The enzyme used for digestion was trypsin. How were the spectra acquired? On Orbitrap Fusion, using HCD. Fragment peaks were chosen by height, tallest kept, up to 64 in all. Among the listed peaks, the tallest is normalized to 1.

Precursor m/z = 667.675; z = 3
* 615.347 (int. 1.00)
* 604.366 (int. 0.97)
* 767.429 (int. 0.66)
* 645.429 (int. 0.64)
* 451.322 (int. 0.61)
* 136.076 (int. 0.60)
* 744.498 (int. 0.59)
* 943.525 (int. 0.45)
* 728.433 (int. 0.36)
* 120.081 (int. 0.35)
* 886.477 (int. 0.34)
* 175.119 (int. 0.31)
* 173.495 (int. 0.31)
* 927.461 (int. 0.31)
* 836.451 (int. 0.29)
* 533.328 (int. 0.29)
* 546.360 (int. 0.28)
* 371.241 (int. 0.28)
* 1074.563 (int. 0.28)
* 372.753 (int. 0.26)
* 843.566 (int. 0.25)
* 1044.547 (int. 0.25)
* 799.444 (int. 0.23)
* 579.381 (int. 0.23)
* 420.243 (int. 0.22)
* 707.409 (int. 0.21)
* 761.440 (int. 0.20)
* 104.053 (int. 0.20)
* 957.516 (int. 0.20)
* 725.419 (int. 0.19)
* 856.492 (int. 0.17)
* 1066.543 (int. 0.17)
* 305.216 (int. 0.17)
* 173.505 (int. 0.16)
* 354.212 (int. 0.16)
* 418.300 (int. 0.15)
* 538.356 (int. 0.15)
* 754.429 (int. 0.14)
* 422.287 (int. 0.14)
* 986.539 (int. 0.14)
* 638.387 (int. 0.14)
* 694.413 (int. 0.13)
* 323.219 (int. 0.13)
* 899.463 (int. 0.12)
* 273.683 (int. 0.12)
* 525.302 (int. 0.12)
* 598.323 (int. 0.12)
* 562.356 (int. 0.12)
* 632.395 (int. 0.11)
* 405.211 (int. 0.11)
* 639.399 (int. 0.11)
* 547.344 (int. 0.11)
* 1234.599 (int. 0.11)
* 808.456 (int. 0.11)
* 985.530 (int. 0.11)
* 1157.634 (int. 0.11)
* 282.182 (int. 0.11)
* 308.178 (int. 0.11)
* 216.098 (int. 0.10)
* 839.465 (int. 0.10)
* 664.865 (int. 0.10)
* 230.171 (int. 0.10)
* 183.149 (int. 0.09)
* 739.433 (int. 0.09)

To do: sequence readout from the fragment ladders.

The precursor appears at m/z 667.675 with charge 3+; its neutral mass is 2000.003 Da.

Starting from water plus a proton (19.018), the y series reads from the C-terminus:
y1 175.119: +156.101 = R
y3 405.211: +230.092 = possibly E + T, or M + V (order not shown)
y5 615.347: +210.136 = possibly L/I + P (order not shown)
y6 728.433: +113.086 = L/I
y7 856.492: +128.059 = Q
y8 943.525: +87.033 = S
y9 1074.563: +131.038 = M
y10 1234.599: +160.036 = C(+57.02)
MH+ minus the last y ion: 766.41 = a gap that this step does not resolve

b ladder as read from the N-terminus, with a proton (1.007) as the base:
b1 420.243: +419.236 = D with the terminal +304.21
b2 533.328: +113.085 = L/I
b3 604.366: +71.038 = A
b4 767.429: +163.063 = Y
b5 927.461: +160.032 = C(+57.02)

Putting the steps together: (tmtpro)-DLAYC(cam)MSQL(210.136 Da)(230.092 Da)R. This is not a full sequence. Mass does not tell L from I, so L stands for either.

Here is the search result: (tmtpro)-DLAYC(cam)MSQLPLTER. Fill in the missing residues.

210.136: PL, 210.137 by calculation
230.092: TE, 230.090 by calculation
The peptide's calculated mass is 2000.003 Da.

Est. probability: 99%
Assigned peaks:
* 175.119 = y1
* 405.211 = y3
* 615.347 = y5
* 308.178 = y5^2
* 728.433 = y6
* 856.492 = y7
* 943.525 = y8
* 1074.563 = y9
* 1234.599 = y10
* 420.243 = b1
* 533.328 = b2
* 604.366 = b3
* 767.429 = b4
* 927.461 = b5
* 598.323 = y5-NH3
* 839.465 = y7-NH3
* 739.433 = a4
* 899.463 = a5
* 216.098 = int SQ
* 104.053 = imm M
* 136.076 = imm Y
* 305.216 = tag ion